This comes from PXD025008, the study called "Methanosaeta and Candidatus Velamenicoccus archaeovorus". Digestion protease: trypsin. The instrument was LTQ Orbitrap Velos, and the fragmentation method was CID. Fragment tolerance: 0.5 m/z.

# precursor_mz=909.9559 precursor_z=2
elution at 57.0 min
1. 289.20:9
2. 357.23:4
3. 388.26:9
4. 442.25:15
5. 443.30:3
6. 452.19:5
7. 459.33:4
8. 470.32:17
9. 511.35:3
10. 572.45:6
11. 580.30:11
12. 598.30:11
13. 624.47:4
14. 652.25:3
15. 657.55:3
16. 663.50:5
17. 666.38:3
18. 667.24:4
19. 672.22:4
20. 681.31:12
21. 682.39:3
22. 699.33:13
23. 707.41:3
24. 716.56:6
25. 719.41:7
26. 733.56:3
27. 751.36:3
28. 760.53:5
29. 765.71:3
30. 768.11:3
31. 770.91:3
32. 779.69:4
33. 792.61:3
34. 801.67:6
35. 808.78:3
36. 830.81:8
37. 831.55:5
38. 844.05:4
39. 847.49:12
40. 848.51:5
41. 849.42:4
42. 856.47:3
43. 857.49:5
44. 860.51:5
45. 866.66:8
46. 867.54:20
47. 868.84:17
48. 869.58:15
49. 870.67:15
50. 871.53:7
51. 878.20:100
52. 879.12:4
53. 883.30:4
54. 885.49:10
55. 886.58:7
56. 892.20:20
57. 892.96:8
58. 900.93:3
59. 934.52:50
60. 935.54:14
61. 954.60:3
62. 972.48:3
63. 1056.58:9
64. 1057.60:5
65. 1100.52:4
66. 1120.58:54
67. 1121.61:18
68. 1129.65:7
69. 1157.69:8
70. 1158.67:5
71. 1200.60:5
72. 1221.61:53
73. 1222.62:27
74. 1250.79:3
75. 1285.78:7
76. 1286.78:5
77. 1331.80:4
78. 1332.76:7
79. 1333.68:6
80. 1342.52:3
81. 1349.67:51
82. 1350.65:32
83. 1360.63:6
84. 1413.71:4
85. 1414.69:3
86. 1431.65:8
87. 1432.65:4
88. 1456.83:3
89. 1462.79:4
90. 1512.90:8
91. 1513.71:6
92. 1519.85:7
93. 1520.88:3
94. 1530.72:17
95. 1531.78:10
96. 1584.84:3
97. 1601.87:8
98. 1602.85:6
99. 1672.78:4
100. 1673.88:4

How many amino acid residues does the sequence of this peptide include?
The peptide has 17 residues.

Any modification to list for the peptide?
Negative.

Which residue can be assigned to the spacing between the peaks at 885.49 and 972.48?
Peak-to-peak difference 86.99; matches serine (S), residue mass 87.03.

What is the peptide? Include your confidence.
SPDGLQTWSQMLAVASK (confident)

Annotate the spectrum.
{"y10+": 1120.58, "y11+": 1221.61, "y12+": 1349.67, "y9+": 934.52, "y12+ iso1": 1350.65, "y11+ iso1": 1222.62, "b8-H2O+": 867.54, "y10+ iso1": 1121.61, "b5+": 470.32, "a5+": 442.25, "y9+ iso1": 935.54, "b7+": 699.33, "y8+": 847.49, "b7-H2O+": 681.31, "b6-H2O+": 580.30, "b6+": 598.30, "b8+": 885.49, "y7+": 719.41, "y12-NH3+": 1332.76, "y14+": 1519.85, "b8+ iso1": 886.58, "y12-NH3+ iso1": 1333.68, "y14++": 760.53, "b5-H2O+": 452.19, "y8+ iso1": 848.51, "b16+ iso1": 1673.88, "b4+": 357.23, "b10+": 1100.52, "b16+": 1672.78, "y13+": 1462.79, "prec-H2O++": 900.93, "b9+": 972.48, "y14+ iso1": 1520.88}

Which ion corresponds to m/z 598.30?
At m/z 598.30 the ion is b6+, which denotes the first 6 residues (SPDGLQ), charge 1+.

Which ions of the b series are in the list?
b4, b5, b6, b7, b8, b9, b10 and b16.